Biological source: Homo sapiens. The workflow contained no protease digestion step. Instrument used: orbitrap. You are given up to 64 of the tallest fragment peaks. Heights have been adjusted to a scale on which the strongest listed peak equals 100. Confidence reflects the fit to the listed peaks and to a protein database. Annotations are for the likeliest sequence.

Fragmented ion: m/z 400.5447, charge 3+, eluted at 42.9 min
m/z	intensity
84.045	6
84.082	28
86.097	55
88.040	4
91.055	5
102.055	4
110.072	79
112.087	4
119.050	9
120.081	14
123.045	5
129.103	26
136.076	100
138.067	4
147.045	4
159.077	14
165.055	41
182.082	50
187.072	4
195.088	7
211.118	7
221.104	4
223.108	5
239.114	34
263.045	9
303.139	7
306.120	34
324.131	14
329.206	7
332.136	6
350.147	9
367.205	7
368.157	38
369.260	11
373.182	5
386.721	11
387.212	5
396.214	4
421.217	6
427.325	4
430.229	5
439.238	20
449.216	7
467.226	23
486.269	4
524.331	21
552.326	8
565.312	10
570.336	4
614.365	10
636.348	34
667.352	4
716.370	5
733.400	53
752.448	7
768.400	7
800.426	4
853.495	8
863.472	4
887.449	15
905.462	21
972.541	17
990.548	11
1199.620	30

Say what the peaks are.
182.082 y1 +Y, 565.312 y4 +RNL, 636.348 y5 +A, 733.400 y6 +P, 367.205 y6(2+), 239.114 b2 +HT, 368.157 b3 +E, 467.226 b4 +V, 396.214 b7(2+) +PAR, 905.462 b8 +N, 716.370 y6-NH3, 221.104 b2-H2O, 350.147 b3-H2O, 449.216 b4-H2O, 387.212 b7-H2O(2+), 887.449 b8-H2O, 211.118 a2, 1199.620 precursor, 552.326 int. PARNL, 84.045 immonium E-H2O, 86.097 immonium L/I, 102.055 immonium E, 110.072 immonium H, 112.087 immonium R-NH3, 136.076 immonium Y

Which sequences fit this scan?
HTEVPARNLY (confident, 99%)

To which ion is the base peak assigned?
Identity of m/z 136.076: immonium Y - the immonium ion of tyrosine.

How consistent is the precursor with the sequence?
Theoretical m/z = 400.5438, thus error = +2.3 ppm.

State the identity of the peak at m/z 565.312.
The peak at m/z 565.312 is assigned to y4, which represents the last 4 residues (RNLY), charge 1+.

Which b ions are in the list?
b2, b3, b4, b7 and b8.